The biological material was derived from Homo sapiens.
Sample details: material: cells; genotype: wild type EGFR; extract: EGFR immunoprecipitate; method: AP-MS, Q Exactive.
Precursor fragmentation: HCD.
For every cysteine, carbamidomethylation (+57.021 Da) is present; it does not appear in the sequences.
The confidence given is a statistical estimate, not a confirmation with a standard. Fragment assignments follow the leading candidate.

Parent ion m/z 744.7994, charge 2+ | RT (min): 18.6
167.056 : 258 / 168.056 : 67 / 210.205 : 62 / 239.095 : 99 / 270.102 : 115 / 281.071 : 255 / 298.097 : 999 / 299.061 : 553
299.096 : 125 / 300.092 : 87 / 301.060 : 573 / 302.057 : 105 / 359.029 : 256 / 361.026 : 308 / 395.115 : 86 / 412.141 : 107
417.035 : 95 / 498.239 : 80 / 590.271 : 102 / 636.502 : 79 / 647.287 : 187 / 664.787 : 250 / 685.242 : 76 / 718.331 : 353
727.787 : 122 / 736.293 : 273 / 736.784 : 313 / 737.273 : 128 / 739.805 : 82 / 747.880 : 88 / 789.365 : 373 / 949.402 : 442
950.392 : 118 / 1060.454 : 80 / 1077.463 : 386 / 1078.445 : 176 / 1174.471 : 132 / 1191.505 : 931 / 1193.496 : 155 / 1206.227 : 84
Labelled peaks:
y5 590.271
y6 647.287
y7 718.331
y8 789.365
y9 949.402
y10 1077.463
y11 1191.505
y12^2+ 664.787
b2 298.097
b3 412.141
y11-17 1174.471
b3-17 395.115
a2 270.102
p-17^2+ 736.293
Potential peptides:
1) CHNQCAAGCTGPR [99%]
Formula: C55H89N23O20S3
Explained intensity: 52%
Organism: Homo sapiens
Order taken from the database: C9-R13